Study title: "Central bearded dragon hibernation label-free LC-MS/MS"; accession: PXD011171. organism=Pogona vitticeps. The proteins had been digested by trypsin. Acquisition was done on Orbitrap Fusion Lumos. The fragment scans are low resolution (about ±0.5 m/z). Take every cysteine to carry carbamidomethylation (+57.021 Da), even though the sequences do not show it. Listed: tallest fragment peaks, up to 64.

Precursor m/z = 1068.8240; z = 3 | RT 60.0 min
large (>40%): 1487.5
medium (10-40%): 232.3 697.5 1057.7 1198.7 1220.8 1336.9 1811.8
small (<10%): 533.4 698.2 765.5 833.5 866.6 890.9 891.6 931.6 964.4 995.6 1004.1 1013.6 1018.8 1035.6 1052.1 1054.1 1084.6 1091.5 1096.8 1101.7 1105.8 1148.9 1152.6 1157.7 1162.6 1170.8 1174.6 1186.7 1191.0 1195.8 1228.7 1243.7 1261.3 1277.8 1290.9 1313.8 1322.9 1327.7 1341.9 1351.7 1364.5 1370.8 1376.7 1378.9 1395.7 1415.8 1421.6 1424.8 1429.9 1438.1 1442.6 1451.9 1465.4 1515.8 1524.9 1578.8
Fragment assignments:
m/z 232.3: y2
m/z 533.4: y5
m/z 697.5: y13++
m/z 765.5: b7
m/z 833.5: y8
m/z 866.6: b8
m/z 890.9: y17++
m/z 964.4: y9
m/z 1004.1: y19++
m/z 1013.6: b9
m/z 1035.6: y10
m/z 1052.1: y20-H2O++
m/z 1084.6: b10
m/z 1096.8: y21++
m/z 1174.6: y11-NH3
m/z 1186.7: b22++
m/z 1198.7: b11
m/z 1220.8: y23++
m/z 1243.7: b23++
m/z 1327.7: b25-H2O++
m/z 1336.9: b25++
m/z 1376.7: y13-NH3
m/z 1424.8: b13
m/z 1429.9: b27++
m/z 1487.5: b28++
m/z 1515.8: b29++
m/z 1578.8: y15-NH3
m/z 1811.8: b17
Proposed peptide: SRGFGFITFANPENASDAMRAMNGESVDGR
Estimated confidence: 0.99
Not ruled out: nothing close
Mods: none; Molecular formula: C134H206N42O46S2; Mass error: -0.3 ppm; Matched intensity: 62%; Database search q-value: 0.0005; Source protein: RNA-binding protein 3 (LOC110081131, A0A6J0TXJ0); Observed mass: 3203.450 Da; Order taken from the database: S1-I7, P12-E13, N14-D17, A18-R20, G24-E25, S26-V27